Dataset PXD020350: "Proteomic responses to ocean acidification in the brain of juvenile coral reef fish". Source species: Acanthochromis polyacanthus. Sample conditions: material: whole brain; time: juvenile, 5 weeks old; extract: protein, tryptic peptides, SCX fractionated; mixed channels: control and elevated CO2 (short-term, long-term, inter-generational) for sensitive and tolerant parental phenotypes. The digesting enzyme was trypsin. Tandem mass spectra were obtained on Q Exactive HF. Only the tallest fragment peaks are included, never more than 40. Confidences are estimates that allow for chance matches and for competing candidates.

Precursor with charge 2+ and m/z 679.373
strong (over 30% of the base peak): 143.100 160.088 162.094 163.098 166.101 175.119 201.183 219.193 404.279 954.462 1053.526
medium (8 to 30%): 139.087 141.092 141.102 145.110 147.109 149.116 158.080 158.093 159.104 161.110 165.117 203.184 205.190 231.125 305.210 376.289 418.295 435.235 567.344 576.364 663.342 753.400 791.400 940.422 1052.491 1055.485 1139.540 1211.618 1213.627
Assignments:
175.119  y1 +R
663.342  y6
791.400  y7 +Q
954.462  y8 +Y
404.279  b1 +[+304.2054]-V
567.344  b2 +Y
158.093  y1-NH3
376.289  a1
305.210  intact tag
Call: [+304.2054]-VYQQTSATR
Confidence: 99%
Elemental formula: C51[13C]7H96N17[15N]O19 | Calculated mass: 1356.7304 Da | Share of listed intensity explained: 23% | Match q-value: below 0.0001 | Stretches of unproven order: Q4-T8